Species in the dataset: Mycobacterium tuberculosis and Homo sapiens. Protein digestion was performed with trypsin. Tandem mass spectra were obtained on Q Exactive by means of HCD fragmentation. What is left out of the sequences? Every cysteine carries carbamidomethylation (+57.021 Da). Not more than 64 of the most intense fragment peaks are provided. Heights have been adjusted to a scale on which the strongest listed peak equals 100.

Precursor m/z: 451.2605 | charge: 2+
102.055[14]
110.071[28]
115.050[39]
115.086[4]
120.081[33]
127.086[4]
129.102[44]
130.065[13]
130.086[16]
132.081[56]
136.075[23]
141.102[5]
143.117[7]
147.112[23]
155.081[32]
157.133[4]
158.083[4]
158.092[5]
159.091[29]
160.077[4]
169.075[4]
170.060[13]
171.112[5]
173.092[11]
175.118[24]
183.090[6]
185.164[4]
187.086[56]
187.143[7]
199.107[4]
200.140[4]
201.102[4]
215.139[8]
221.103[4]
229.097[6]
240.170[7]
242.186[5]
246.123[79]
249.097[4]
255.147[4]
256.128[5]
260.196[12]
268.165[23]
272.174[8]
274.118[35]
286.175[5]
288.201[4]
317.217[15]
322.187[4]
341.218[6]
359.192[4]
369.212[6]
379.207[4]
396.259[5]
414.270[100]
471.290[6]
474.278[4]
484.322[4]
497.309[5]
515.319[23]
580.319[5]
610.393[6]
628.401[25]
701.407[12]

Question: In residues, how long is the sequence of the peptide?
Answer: It has 8 residues.

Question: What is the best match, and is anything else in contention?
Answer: SWITPGLK - high, 99%

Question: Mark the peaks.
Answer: 147.112 y1; 260.196 y2; 317.217 y3; 414.270 y4; 515.319 y5; 628.401 y6; 274.118 b2; 129.102 y1-H2O; 130.086 y1-NH3; 242.186 y2-H2O; 396.259 y4-H2O; 497.309 y5-H2O; 610.393 y6-H2O; 246.123 a2; 256.128 int TPG; 268.165 int PGL; 369.212 int ITPG; 159.091 imm(W)

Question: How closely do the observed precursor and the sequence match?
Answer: Using the theoretical m/z of 451.2607, one obtains an error of -0.5 ppm.